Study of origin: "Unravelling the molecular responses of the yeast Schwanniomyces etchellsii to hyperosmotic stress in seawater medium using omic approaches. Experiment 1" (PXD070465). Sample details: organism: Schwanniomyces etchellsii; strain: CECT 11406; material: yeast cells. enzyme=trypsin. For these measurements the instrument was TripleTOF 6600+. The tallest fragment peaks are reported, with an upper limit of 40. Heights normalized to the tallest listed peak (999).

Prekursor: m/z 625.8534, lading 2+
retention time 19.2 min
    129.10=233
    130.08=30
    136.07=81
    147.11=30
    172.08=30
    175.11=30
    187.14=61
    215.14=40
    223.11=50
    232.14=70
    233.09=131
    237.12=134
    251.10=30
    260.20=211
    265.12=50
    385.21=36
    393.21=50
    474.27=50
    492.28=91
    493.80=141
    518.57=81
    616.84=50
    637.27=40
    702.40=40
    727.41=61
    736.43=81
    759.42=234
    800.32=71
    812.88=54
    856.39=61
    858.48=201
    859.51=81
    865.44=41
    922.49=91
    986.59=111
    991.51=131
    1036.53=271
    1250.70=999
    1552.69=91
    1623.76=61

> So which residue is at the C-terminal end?
The residue is lysine (K).

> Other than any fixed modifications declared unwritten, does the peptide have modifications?
Modifications to report: none.

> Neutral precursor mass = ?
1249.692 Da, i.e. (m/z − 1.00728) × 2.

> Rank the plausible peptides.
TYKVGDIVDIK
Confidence in the match: 99%

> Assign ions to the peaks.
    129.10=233 y1-H2O
    130.08=30 unknown
    136.07=81 imm(Y)
    147.11=30 y1
    172.08=30 unknown
    175.11=30 unknown
    187.14=61 unknown
    215.14=40 unknown
    223.11=50 unknown
    232.14=70 unknown
    233.09=131 unknown
    237.12=134 a2
    251.10=30 unknown
    260.20=211 y2
    265.12=50 b2
    385.21=36 VGDI internal
    393.21=50 b3
    474.27=50 b4-H2O
    492.28=91 b4
    493.80=141 y9++
    518.57=81 unknown
    616.84=50 p-H2O++
    637.27=40 unknown
    702.40=40 y6
    727.41=61 unknown
    736.43=81 unknown
    759.42=234 y7
    800.32=71 unknown
    812.88=54 unknown
    856.39=61 unknown
    858.48=201 y8
    859.51=81 unknown
    865.44=41 unknown
    922.49=91 unknown
    986.59=111 y9
    991.51=131 b9
    1036.53=271 unknown
    1250.70=999 p
    1552.69=91 unknown
    1623.76=61 unknown

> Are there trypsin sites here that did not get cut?
Uncut after K3; total 1.

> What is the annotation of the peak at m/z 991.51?
That peak, m/z 991.51, is b9: the first 9 residues (TYKVGDIVD), charge 1+.

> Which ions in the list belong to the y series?
y1, y2, y6, y7, y8 and y9.

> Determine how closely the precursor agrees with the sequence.
The m/z calculates to 625.8532, so the error is +0.4 ppm.